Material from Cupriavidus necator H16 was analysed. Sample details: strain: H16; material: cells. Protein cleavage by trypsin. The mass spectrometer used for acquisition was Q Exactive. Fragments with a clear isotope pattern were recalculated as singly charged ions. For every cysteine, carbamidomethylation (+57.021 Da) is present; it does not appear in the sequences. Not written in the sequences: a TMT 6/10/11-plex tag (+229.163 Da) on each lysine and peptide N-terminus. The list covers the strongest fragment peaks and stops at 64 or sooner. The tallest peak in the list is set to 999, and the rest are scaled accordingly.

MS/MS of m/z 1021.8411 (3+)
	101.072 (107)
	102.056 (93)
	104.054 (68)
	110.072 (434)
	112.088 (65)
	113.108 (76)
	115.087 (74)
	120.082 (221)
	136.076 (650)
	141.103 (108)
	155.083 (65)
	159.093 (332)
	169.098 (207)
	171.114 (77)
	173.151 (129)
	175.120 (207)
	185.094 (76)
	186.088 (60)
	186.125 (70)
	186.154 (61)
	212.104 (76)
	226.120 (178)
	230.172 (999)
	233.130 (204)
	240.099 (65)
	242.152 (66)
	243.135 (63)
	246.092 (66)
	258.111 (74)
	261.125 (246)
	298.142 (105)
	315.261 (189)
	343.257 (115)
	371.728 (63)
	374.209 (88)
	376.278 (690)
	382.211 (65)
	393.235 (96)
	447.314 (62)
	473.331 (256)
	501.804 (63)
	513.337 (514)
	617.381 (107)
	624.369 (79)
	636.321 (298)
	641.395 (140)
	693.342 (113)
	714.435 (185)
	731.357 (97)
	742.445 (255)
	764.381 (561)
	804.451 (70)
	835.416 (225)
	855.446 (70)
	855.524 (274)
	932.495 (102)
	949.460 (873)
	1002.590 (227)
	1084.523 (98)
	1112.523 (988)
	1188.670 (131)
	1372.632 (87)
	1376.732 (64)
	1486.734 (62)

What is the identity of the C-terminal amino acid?
Lysine, i.e. K.

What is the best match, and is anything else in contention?
YQDGAANYPYLSDGMWFLTQHK (confidence 0.99)

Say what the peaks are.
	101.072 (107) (immonium Q)
	102.056 (93) (?)
	104.054 (68) (immonium M)
	110.072 (434) (immonium H)
	112.088 (65) (?)
	113.108 (76) (?)
	115.087 (74) (?)
	120.082 (221) (immonium F)
	136.076 (650) (immonium Y)
	141.103 (108) (?)
	155.083 (65) (?)
	159.093 (332) (immonium W)
	169.098 (207) (?)
	171.114 (77) (?)
	173.151 (129) (?)
	175.120 (207) (?)
	185.094 (76) (?)
	186.088 (60) (int AN)
	186.125 (70) (?)
	186.154 (61) (?)
	212.104 (76) (?)
	226.120 (178) (?)
	230.172 (999) (cleaved tag)
	233.130 (204) (int YP-CO)
	240.099 (65) (?)
	242.152 (66) (?)
	243.135 (63) (?)
	246.092 (66) (?)
	258.111 (74) (?)
	261.125 (246) (int YP)
	298.142 (105) (?)
	315.261 (189) (?)
	343.257 (115) (?)
	371.728 (63) (y4++)
	374.209 (88) (int PYL)
	376.278 (690) (y1)
	382.211 (65) (?)
	393.235 (96) (b1)
	447.314 (62) (?)
	473.331 (256) (?)
	501.804 (63) (y6++)
	513.337 (514) (y2)
	617.381 (107) (?)
	624.369 (79) (y3-NH3)
	636.321 (298) (b3)
	641.395 (140) (y3)
	693.342 (113) (b4)
	714.435 (185) (?)
	731.357 (97) (?)
	742.445 (255) (y4)
	764.381 (561) (b5)
	804.451 (70) (?)
	835.416 (225) (b6)
	855.446 (70) (?)
	855.524 (274) (y5)
	932.495 (102) (?)
	949.460 (873) (b7)
	1002.590 (227) (y6)
	1084.523 (98) (a8)
	1112.523 (988) (b8)
	1188.670 (131) (y7)
	1372.632 (87) (b10)
	1376.732 (64) (y9)
	1486.734 (62) (?)

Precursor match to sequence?
Against the calculated m/z of 1021.8407, the error is +0.4 ppm.

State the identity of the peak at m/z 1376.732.
The annotation at m/z 1376.732 is y9, which stands for the last 9 residues (GMWFLTQHK), charge 1+.

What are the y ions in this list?
y1, y2, y3, y4, y5, y6, y7 and y9.

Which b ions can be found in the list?
b1, b3, b4, b5, b6, b7, b8 and b10.